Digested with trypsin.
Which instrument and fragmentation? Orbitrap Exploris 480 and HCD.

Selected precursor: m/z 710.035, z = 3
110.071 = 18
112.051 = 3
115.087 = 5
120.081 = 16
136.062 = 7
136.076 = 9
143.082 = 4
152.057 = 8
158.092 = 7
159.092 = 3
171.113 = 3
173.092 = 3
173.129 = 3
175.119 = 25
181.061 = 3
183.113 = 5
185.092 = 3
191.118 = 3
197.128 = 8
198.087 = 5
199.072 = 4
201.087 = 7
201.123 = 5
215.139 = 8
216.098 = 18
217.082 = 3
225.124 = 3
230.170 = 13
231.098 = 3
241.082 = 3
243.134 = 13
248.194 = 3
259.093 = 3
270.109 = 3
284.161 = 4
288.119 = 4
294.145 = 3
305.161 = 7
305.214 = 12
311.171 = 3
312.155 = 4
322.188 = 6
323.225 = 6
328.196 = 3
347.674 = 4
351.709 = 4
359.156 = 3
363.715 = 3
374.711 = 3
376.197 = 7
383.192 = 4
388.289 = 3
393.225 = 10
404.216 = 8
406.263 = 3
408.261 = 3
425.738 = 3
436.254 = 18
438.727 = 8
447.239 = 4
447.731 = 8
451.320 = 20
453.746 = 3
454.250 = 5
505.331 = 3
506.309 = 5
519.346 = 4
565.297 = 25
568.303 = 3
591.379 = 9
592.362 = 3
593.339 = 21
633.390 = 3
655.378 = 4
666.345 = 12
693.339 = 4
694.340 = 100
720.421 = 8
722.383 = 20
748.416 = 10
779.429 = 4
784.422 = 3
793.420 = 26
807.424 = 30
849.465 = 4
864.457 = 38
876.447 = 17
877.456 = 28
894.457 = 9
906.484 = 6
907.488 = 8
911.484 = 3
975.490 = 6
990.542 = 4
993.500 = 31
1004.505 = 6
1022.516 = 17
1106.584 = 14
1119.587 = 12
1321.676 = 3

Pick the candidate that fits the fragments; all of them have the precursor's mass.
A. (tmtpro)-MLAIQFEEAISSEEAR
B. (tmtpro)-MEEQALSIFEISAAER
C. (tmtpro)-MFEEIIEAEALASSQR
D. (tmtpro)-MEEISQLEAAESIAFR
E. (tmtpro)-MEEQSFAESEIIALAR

Which one? D, (tmtpro)-MEEISQLEAAESIAFR. How many b and y ions match? 2 for A, 4 for B, 2 for C, 17 for D and 4 for E.

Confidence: high
Peaks accounted for: 115.087 [int(AA-CO)], 120.081 [imm(F)], 143.082 [int(AA)], 158.092 [y1-NH3], 173.092 [int(EA-CO)], 173.129 [int(IS-CO)], 175.119 [y1], 183.113 [int(IS-H2O)], 198.087 [int(SQ-H2O)], 199.072 [int(ES-H2O)], 201.087 [int(EA)], 201.123 [int(IS)], 215.139 [int(EI-CO)], 216.098 [int(SQ)], 217.082 [int(ES)], 225.124 [int(EI-H2O)], 231.098 [int(EE-CO)], 241.082 [int(EE-H2O)], 243.134 [int(EI)], 259.093 [int(EE)], 270.109 [int(AES-H2O)], 288.119 [int(AES)], 305.161 [y2-NH3], 305.214 [intact tag], 322.188 [y2], 359.156 [int(AAES)], 376.197 [y3-NH3], 393.225 [y3], 408.261 [a1], 436.254 [b1], 506.309 [y4], 565.297 [b2], 593.339 [y5], 666.345 [a3], 694.340 [b3], 722.383 [y6], 779.429 [a4], 793.420 [y7], 807.424 [b4], 864.457 [y8], 876.447 [b5-H2O], 894.457 [b5], 975.490 [y9-H2O], 993.500 [y9], 1004.505 [b6-H2O], 1022.516 [b6], 1106.584 [y10], 1321.676 [y12]
Further peaks fit a co-eluting peptide: (tmtpro)-TLNDELEIIEGM(ox)K(tmtpro) (3+, m/z 710.39): 451.320 [y1], 519.346 [b2], 633.390 [b3], 655.378 [y3], 748.416 [b4], 784.422 [y4], 877.456 [b5], 990.542 [b6], 1119.587 [b7]